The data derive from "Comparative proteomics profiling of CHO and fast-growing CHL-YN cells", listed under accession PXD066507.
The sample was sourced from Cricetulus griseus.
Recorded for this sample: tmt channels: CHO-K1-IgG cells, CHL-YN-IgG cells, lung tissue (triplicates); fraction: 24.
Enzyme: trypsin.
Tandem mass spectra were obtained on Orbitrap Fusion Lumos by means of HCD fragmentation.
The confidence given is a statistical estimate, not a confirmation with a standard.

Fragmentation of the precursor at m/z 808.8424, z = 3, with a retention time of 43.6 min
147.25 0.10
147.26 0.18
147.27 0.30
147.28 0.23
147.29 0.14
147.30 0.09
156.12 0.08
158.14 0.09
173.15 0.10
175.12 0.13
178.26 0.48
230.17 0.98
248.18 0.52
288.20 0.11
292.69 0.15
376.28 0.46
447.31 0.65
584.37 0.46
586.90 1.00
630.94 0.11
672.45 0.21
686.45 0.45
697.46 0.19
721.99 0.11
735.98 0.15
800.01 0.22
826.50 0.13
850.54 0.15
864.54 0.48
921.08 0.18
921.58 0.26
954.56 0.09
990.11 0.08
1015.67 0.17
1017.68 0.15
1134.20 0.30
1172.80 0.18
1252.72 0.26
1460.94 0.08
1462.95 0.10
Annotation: 376.28 y1 +K(+229.16); 447.31 y2 +A; 584.37 y3 +H; 292.69 y3++; 697.46 y4 +L; 826.50 y5 +E; 954.56 y6 +Q; 1252.72 y9 +AQV; 1172.80 b4; 586.90 b4++; 686.45 b6++ +AQ; 735.98 b7++ +V; 800.01 b8++ +Q; 864.54 b9++ +E; 921.08 b10++ +L; 230.17 tag ion; 921.58 b10++ iso1
Leading candidate: (+229.16)-K(+229.16)K(+229.16)LDAQVQELHAK(+229.16) (confidence 0.99)
PTMs: a TMT 6/10/11-plex tag on the N-terminus, a TMT 6/10/11-plex tag on K1, a TMT 6/10/11-plex tag on K2 and a TMT 6/10/11-plex tag on K13; Elemental formula: C98[13C]16H194N24[15N]4O28; Calculated mass: 2423.5036 Da; Precursor error: +0.7 ppm; Bond coverage: 8 of 12; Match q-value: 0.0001; Neutral mass: 2423.505 Da; Residues whose order the peaks leave open: K1-D4, A5-Q6